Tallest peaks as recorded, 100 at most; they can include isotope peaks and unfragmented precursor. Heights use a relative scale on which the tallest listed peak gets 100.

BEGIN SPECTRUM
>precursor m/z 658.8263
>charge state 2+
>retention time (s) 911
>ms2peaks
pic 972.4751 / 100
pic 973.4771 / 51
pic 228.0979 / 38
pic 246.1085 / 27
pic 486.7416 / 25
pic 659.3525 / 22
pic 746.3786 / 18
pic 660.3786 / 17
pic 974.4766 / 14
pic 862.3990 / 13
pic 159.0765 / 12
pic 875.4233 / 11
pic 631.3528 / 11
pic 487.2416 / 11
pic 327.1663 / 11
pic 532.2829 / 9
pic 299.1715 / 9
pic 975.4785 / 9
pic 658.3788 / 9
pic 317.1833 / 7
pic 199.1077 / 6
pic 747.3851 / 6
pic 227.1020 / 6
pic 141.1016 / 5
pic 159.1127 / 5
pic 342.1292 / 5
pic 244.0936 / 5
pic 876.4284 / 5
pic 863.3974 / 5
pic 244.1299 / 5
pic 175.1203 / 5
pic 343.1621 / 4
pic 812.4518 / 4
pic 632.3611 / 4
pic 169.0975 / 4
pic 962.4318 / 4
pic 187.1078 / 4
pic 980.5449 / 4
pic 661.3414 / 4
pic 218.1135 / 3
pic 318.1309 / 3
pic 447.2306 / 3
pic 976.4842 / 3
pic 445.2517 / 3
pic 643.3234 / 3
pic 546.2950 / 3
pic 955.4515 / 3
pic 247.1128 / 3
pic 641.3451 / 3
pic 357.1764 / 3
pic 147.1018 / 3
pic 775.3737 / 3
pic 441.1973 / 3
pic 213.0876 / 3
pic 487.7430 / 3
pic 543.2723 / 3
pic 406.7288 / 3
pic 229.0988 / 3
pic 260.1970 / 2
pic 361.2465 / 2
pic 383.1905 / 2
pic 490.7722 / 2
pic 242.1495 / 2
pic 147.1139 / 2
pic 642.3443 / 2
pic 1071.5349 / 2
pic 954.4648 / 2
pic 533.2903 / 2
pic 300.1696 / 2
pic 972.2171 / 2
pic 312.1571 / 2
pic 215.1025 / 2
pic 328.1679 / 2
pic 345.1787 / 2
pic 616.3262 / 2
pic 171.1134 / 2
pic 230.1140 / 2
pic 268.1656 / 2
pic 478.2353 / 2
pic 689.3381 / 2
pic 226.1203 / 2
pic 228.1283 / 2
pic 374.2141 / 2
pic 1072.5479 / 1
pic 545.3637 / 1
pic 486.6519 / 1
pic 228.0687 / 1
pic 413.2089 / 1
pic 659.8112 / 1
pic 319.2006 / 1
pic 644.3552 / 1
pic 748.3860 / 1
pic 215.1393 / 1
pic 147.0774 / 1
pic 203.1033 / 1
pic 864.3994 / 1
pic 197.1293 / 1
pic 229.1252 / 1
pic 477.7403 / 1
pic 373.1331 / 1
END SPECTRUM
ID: TGSVPEDVSAQAR 99%
PTMs: none; Bond coverage: 10 of 12; Measured neutral mass: 1315.638 Da; Residues the ladder does not order: T1-G2, Q11-A12
Explained peaks: 175.12 y1; 374.21 y3; 445.25 y4; 532.28 y5; 631.35 y6; 746.38 y7; 875.42 y8; 972.48 y9; 486.74 y9++; 1071.53 y10; 159.08 b2; 246.11 b3; 345.18 b4; 954.46 y9-H2O; 955.45 y9-NH3; 477.74 y9-H2O++; 228.10 b3-H2O; 327.17 b4-H2O; 218.11 a3; 317.18 a4; 159.11 internal SV-CO; 169.10 internal SV-H2O; 187.11 internal SV; 197.13 internal VP; 199.11 internal PE-CO; 215.10 internal DV; 226.12 internal GSV-H2O; 227.10 internal PE; 244.13 internal GSV; 342.13 internal PED; 441.20 internal VPED; 229.10 b3-H2O iso1; 247.11 b3 iso1; 328.17 b4-H2O iso1; 487.24 y9++ iso1; 487.74 y9++ iso2; 533.29 y5 iso1; 632.36 y6 iso1; 747.39 y7 iso1; 748.39 y7 iso2; 876.43 y8 iso1; 973.48 y9 iso1; 974.48 y9 iso2; 975.48 y9 iso3

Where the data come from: Proteolysis was carried out with trypsin. Mass spectrometer: Orbitrap Exploris 240. Fragmentation method: HCD.